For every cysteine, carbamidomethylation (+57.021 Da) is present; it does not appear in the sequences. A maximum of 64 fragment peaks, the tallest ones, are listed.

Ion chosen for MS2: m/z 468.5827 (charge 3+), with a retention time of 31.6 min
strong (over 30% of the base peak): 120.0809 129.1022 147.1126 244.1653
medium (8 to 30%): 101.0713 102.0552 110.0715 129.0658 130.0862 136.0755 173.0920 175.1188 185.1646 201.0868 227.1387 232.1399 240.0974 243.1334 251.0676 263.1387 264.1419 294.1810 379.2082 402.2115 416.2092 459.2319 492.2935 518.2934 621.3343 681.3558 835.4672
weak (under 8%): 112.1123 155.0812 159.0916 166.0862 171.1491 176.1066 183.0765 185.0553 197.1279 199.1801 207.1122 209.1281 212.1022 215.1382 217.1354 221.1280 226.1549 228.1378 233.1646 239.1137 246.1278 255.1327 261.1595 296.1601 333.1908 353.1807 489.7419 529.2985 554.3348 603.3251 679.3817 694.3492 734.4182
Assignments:
147.1126	y1 +K
294.1810	y2 +F
554.3348	y4 +FL
129.1022	y1-18
130.0862	y1-17
459.2319	y7-17^2+
240.0974	b2-18
353.1807	b3-18
102.0552	a1
101.0713	imm(Q)
110.0715	imm(H)
120.0809	imm(F)
Match: EQLVQDHFLFK
Confidence: 80%
Other contenders: none of these 20%
Neutral mass: 1402.726 Da

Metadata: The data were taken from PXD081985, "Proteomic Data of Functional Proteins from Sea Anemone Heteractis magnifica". Proteins of the sea anemone Heteractis magnifica tentacle and column were profiled by integrating transcriptome and shotgun proteomics to catalogue venom and functional protein families. This deposit holds tissue proteome runs; the tissues were compared descriptively. Tissue lysed in urea buffer with protease inhibitors, 10 kDa ultrafiltration, TCEP reduction, iodoacetamide alkylation, acetone precipitation, trypsin digestion, C18 desalting; Easy-nanoLC 1200 with Q Exactive Plus, positive mode, HCD data-dependent acquisition. Sample details: organism: Heteractis magnifica; material: tentacle tissue. Proteolytic enzyme: trypsin. Fragmentation method: HCD.